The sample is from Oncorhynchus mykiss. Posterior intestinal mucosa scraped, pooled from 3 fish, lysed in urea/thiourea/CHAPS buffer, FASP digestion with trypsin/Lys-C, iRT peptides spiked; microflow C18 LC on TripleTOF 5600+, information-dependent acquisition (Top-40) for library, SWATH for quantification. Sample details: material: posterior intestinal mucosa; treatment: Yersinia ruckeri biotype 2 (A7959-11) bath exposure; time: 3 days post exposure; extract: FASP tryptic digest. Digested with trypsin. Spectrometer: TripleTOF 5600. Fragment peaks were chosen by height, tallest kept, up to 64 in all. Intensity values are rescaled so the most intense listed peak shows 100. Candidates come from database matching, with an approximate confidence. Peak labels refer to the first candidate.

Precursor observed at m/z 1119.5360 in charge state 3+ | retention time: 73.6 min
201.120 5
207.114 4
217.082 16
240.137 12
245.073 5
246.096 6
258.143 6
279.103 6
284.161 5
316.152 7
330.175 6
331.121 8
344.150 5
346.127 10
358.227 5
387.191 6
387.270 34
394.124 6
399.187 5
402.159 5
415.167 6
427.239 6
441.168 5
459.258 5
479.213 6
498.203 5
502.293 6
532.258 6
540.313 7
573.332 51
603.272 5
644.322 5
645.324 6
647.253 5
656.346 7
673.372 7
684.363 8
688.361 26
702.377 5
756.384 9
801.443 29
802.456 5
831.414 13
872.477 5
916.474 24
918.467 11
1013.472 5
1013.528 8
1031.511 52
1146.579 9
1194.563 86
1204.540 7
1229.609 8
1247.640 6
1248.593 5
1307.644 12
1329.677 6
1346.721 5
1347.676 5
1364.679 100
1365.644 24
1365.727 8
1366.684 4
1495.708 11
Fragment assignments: y3 +VLR 387.270; y4 +D 502.293; y5 +A 573.332; y6 +D 688.361; y7 +I 801.443; y8 +D 916.474; y9 +D 1031.511; y10 +Y 1194.563; y11 +I 1307.644; y12 +G 1364.679; y13 +M 1495.708; b2 +TD 217.082; b3 +E 346.127; b6 +KPI 684.363; b7 +F 831.414; b8 +S 918.467; b10 +ID 1146.579; b11 +T 1247.640; y9-H2O 1013.472; y11-H2O++ 645.324; b9-H2O 1013.528; b11-H2O 1229.609; b12-NH3 1329.677; int EK-H2O 240.137; int EK 258.143; int SID 316.152; int YDD 394.124; int ANSE 402.159
First choice: TDEKPIFSIDTVANSENMGIYDDIDADVLR, 0.99
Molecular formula: C144H226N36O54S
Calculated mass: 3355.5766 Da
Error: +2.9 ppm
Bond coverage: 18 of 29
Precursor neutral mass: 3355.586 Da
Stretches of unproven order: T1-D2, K4-I6, I9-D10, V12-N17, V28-R30